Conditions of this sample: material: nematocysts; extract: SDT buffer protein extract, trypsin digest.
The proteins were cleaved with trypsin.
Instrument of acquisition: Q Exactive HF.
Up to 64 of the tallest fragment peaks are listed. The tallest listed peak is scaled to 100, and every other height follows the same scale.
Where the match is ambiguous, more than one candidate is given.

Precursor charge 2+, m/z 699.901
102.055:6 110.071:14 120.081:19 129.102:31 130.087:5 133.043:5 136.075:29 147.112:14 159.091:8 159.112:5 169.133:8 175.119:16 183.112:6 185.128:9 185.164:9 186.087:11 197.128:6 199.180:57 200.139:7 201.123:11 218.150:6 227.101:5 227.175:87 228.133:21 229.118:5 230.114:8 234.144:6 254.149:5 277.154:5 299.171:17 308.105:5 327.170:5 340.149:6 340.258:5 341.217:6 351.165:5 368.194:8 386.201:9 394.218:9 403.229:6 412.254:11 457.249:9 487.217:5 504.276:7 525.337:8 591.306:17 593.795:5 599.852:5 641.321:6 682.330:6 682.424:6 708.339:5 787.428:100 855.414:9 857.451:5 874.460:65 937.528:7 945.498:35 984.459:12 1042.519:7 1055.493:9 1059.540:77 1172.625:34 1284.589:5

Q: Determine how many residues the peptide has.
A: Length: 14 residues.

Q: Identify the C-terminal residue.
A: The residue is lysine (K).

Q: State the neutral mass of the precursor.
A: Mass (neutral) 1397.787 Da, computed as (m/z − 1.00728) × 2.

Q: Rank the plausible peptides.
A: IIINASPVSTGQAK
Estimated probability: 99%

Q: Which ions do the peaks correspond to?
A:
* 787.428 = y8
* 227.175 = b2
* 1059.540 = y11
* 874.460 = y9
* 199.180 = a2
* 945.498 = y10
* 1172.625 = y12
* 129.102 = y1-H2O
* 228.133 = int(IN)
* 591.306 = y6
* 299.171 = int(INA)
* 147.112 = y1
* 412.254 = int(IINA)
* 186.087 = int(NA)
* 201.123 = y2-NH3
* 394.218 = y8²⁺
* 386.201 = y4-NH3
* 169.133 = int(PV-CO)
* 525.337 = b5
* 504.276 = y5
* 1042.519 = y11-NH3
* 200.139 = y2-H2O
* 197.128 = int(PV)
* 403.229 = y4
* 218.150 = y2
* 341.217 = int(IIN)
* 340.258 = b3
* 130.087 = y1-NH3

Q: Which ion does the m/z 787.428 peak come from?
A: Identity of m/z 787.428: y8 - the last 8 residues (PVSTGQAK), charge 1+.